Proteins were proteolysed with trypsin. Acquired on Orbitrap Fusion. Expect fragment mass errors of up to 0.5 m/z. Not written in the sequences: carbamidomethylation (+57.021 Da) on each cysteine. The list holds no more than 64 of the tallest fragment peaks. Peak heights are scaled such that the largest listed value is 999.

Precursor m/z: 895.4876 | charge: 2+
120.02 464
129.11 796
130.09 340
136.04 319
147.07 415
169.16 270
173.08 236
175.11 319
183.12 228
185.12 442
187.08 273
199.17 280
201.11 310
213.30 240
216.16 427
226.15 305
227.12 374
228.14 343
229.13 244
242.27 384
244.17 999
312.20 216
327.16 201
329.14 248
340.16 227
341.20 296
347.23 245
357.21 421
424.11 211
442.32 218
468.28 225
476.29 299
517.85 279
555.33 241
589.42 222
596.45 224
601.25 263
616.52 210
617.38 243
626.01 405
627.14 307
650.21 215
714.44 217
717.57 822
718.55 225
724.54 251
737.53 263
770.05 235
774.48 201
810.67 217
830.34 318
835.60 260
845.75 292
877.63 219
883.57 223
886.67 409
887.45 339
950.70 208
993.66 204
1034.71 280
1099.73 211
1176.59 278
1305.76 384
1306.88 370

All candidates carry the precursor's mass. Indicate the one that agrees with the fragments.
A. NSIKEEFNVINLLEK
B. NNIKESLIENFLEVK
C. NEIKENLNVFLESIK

Candidate C.

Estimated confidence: 0.99
Assigned peaks: [(244.17, "b2"), (717.57, "y12++"), (129.11, "y1-H2O"), (120.02, "immonium F"), (216.16, "a2"), (357.21, "b3"), (147.07, "y1"), (886.67, "prec-H2O++"), (242.27, "y2-H2O"), (1305.76, "y11"), (227.12, "b2-NH3"), (1306.88, "y11 13C"), (226.15, "b2-H2O"), (476.29, "y4"), (1176.59, "y10"), (835.60, "y7"), (329.14, "a3"), (347.23, "y3"), (340.16, "b3-NH3"), (468.28, "b4-NH3"), (596.45, "b5-H2O"), (589.42, "y5")]